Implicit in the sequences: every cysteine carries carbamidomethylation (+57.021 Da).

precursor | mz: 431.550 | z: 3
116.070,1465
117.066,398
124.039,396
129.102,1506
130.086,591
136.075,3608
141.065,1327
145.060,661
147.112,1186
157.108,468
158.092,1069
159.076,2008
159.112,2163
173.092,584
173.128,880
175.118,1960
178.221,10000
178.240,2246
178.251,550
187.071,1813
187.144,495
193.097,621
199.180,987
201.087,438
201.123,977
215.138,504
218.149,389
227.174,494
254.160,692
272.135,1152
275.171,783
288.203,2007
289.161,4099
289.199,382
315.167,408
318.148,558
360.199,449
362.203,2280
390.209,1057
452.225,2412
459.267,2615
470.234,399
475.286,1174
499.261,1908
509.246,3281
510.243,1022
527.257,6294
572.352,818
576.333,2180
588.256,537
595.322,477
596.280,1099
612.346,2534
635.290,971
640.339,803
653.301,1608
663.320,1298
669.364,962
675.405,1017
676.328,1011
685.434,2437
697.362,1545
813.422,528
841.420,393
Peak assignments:
* 175.118 = y1 +R
* 289.161 = y3 +GG
* 452.225 = y4 +Y
* 509.246 = y5 +G
* 596.280 = y6 +S
* 653.301 = y7 +G
* 254.160 = b2 +RP
* 470.234 = b4 +ES
* 527.257 = b5 +G
* 640.339 = b6 +L
* 697.362 = b7 +G
* 841.420 = b9 +SG
* 157.108 = y1-18
* 158.092 = y1-17
* 272.135 = y3-17
* 635.290 = y7-18
* 318.148 = y7-18^2+
* 499.261 = a5
* 612.346 = a6
* 669.364 = a7
* 813.422 = a9
* 315.167 = SGLG internal
* 136.075 = Imm-Y
ID: RPESGLGSGYGGR - secure
Calculated mass: 1291.6269 Da; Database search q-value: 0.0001; Observed mass: 1291.628 Da; Stretches of unproven order: R1-P2, E3-S4

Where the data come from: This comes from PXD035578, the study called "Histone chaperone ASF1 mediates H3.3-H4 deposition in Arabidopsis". Sample: Arabidopsis thaliana. Co-immunoprecipitation of epitope-tagged ASF1 from young inflorescences; urea digestion with Lys-C and trypsin; C18 desalting; 140 min nano-LC gradient on an in-house ReproSil C18 column; Orbitrap Fusion/Lumos MS/MS. Conditions of this sample: strain: Col-0; method: IP-MS, 140 min gradient, Orbitrap. Digestion of the proteins employed trypsin. Precursors were fragmented using HCD.